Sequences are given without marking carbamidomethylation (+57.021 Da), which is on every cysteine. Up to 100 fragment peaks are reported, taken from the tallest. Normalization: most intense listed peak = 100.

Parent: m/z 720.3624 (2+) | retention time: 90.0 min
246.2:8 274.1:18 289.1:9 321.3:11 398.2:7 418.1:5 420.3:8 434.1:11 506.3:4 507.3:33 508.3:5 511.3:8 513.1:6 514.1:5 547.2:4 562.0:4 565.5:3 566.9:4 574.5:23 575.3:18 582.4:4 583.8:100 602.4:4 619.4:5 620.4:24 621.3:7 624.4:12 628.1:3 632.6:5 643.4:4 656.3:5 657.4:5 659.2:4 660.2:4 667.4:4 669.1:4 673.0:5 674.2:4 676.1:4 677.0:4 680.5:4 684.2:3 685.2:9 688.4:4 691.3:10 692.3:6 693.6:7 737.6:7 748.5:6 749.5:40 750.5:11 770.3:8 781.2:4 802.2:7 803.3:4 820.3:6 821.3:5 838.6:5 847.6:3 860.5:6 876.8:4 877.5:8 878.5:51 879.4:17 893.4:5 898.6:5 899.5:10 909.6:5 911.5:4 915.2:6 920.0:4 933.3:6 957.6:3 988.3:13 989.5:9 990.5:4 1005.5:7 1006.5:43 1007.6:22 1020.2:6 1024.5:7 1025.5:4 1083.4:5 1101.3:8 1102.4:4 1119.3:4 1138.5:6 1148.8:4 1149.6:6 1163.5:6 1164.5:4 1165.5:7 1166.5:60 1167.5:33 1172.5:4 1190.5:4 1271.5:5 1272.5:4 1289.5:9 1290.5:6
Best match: SWCQEELSVAVK[+4.0251]
Estimated confidence: near certain
Chemical formula: C62H94[2H]4N16O21S | Error: +2.7 ppm | Share of listed intensity explained: 58% | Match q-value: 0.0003 | Protein match: Stalled ribosome sensor GCN1 (GCN1, Q92616) | Position in protein: 937-948 | Organism: Homo sapiens | Observed mass: 1438.710 Da | Order not fixed by the main ion series: S1-W2
Assigned peaks: 321.3 -> y3; 420.3 -> y4; 507.3 -> y5; 620.4 -> y6; 749.5 -> y7; 878.5 -> y8; 1006.5 -> y9; 1166.5 -> y10; 583.8 -> y10^2+; 274.1 -> b2; 434.1 -> b3; 691.3 -> b5; 820.3 -> b6; 933.3 -> b7; 1190.5 -> b10; 1289.5 -> b11; 602.4 -> y6-18; 860.5 -> y8-18; 1149.6 -> y10-17; 802.2 -> b6-18; 1172.5 -> b10-18; 246.2 -> a2; 508.3 -> y5 isotope; 621.3 -> y6 isotope; 750.5 -> y7 isotope; 879.4 -> y8 isotope; 1007.6 -> y9 isotope; 1167.5 -> y10 isotope; 1290.5 -> b11 isotope

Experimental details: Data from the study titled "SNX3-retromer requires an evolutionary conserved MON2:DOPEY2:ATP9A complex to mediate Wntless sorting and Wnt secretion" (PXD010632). The specimen is from Homo sapiens. Sample conditions: strain: RPE-1; material: cell lysate; extract: GFP nanotrap immunoprecipitation; silac channels: GFP (light), GFP-SNX3 (medium), GFP-SNX12 (heavy). Protease: trypsin. Data were collected with CID fragmentation on LTQ Orbitrap Velos. Fragments were measured at unit resolution, so match them within 0.5 m/z.